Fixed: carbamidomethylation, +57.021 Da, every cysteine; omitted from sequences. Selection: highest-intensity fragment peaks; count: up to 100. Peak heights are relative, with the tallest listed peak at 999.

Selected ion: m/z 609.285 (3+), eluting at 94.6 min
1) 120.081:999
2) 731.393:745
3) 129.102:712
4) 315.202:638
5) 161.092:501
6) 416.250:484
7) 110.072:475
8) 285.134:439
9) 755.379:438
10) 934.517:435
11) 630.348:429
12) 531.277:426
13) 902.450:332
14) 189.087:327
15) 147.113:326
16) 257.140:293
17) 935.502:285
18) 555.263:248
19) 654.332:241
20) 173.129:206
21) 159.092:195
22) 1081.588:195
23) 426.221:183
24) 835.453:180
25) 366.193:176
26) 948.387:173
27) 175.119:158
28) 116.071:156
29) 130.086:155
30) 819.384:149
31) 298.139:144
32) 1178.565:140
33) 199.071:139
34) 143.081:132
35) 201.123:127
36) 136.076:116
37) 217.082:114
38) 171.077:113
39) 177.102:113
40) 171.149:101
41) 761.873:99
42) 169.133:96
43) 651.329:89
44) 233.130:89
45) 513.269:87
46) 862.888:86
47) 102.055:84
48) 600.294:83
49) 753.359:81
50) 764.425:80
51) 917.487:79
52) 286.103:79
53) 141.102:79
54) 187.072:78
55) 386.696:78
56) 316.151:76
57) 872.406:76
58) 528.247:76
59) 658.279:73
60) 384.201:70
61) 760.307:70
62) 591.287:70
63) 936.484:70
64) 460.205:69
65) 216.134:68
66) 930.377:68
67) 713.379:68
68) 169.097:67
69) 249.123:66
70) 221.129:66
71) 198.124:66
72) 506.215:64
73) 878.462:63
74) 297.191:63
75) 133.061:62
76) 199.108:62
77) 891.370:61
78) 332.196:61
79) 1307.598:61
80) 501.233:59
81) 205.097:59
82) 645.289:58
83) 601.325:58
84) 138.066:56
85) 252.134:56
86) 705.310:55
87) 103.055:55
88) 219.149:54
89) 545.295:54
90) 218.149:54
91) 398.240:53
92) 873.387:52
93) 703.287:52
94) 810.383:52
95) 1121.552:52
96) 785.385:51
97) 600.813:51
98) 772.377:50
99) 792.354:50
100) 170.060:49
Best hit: TSDSKEGGEGFTVDTPAK (99%)
PTMs: none | Explained intensity: 57% | Protein: Biorientation of chromosomes in cell division protein 1-like 1 (BOD1L1, Q8NFC6) | Residues: 1340-1357 | Species: Homo sapiens | Measured neutral mass: 1824.833 Da
Assignments:
- imm(F), 120.08
- y7, 731.39
- y1-H2O, 129.10
- y3, 315.20
- a2, 161.09
- y4, 416.25
- y6, 630.35
- y5, 531.28
- b2, 189.09
- y1, 147.11
- y5-H2O^2, 257.14
- b10, 948.39
- y1-NH3, 130.09
- y16^2, 819.38
- int TVD-H2O, 298.14
- y12, 1178.57
- int DT-H2O, 199.07
- y2-NH3, 201.12
- int DT, 217.08
- b2-H2O, 171.08
- int GF-CO, 177.10
- y15^2, 761.87
- y5-H2O, 513.27
- imm(E), 102.06
- y15-NH3^2, 753.36
- b3-H2O, 286.10
- int PA-CO, 141.10
- int EG, 187.07
- int TVD, 316.15
- int DSKE, 460.21
- int SK, 216.13
- b10-H2O, 930.38
- y7-H2O, 713.38
- int PA, 169.10
- int FT, 249.12
- int FT-CO, 221.13
- int SK-H2O, 198.12
- y8, 878.46
- y3-H2O, 297.19
- int TP, 199.11
- b9, 891.37
- y13, 1307.60
- b5-H2O, 501.23
- int GF, 205.10
- b7, 705.31
- y2, 218.15
- y4-H2O, 398.24
- y16-H2O^2, 810.38
- y11, 1121.55

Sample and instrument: organism=Homo sapiens. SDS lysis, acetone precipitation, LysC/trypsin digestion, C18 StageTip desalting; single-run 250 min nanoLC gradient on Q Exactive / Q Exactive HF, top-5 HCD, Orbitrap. The sample: material: cell line; strain: PEO1. Proteolytic enzyme: trypsin. The fragmentation method was HCD.